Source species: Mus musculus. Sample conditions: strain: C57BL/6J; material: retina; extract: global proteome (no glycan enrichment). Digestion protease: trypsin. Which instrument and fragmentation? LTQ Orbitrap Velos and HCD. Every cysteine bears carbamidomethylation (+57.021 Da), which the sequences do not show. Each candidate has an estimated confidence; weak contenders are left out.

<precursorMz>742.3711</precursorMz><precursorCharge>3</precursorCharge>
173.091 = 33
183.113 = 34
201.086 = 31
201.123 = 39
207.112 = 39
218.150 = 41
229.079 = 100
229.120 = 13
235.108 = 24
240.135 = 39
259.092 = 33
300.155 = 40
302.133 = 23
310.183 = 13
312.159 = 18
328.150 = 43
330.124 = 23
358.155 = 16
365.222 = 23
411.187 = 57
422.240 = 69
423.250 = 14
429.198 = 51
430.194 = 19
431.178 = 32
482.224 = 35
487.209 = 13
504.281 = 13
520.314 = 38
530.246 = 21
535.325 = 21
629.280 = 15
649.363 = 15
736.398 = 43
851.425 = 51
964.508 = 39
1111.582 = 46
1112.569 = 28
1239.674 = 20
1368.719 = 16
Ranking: {"[Acetyl]-GEVTAEEVEKFLDSNIGFAK": "very strong"}
Modifications: acetylation on the N-terminus
Error: +0.7 ppm
Share of listed intensity explained: 78%
Backbone bonds with an ion: 15 of 19
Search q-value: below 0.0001
Protein match: Rod cGMP-specific 3',5'-cyclic phosphodiesterase subunit alpha (Pde6a, P27664)
Protein's organism: Mus musculus
Matched peaks: 218.150 (y2); 365.222 (y3); 183.113 (y3 2+); 422.240 (y4); 535.325 (y5); 649.363 (y6); 736.398 (y7); 851.425 (y8); 964.508 (y9); 1111.582 (y10); 1239.674 (y11); 1368.719 (y12); 229.079 (b2); 328.150 (b3); 429.198 (b4); 629.280 (b6); 201.123 (y2-NH3); 411.187 (b4-H2O); 482.224 (b5-H2O); 201.086 (a2); 300.155 (a3); 173.091 (int(TA)); 229.120 (int(EV)); 259.092 (int(EE)); 302.133 (int(TAE)); 430.194 (int(LDSN)); 431.178 (int(TAEE)); 504.281 (int(VEKF))